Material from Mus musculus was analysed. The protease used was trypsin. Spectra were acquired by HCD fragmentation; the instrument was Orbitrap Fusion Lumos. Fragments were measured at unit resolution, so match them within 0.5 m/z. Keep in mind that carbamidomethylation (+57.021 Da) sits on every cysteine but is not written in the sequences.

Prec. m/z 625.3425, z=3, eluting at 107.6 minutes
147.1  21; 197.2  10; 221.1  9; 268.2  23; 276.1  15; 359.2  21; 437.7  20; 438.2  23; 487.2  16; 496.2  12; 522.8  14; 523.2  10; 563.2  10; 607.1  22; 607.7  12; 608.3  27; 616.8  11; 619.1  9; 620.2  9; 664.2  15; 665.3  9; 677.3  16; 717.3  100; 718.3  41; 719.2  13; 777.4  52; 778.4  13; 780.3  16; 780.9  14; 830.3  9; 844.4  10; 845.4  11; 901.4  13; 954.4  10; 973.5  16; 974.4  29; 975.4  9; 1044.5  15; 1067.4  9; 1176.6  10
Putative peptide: SHSALPALPVAIPGSAETR - 99%
Mods: none
Chemical formula: C82H136N24O26
Precursor mass error: -0.0 ppm
Backbone bonds with an ion: 10 of 18
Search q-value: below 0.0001
Source protein: USP6 N-terminal-like protein (Usp6nl, Q80XC3)
Organism: Mus musculus
Order taken from the database: S1-L5, P6-A7, S15-E17, T18-R19
Peak annotations: 276.1 (y2); 359.2 (y7(2+)); 438.2 (b9(2+)); 487.2 (b10(2+)); 496.2 (b5); 522.8 (b11(2+)); 563.2 (y5); 620.2 (y6); 664.2 (b7); 717.3 (y7); 718.3 (y7 iso1); 777.4 (b8); 778.4 (b8 iso1); 830.3 (y8); 901.4 (y9); 973.5 (b10); 1044.5 (b11)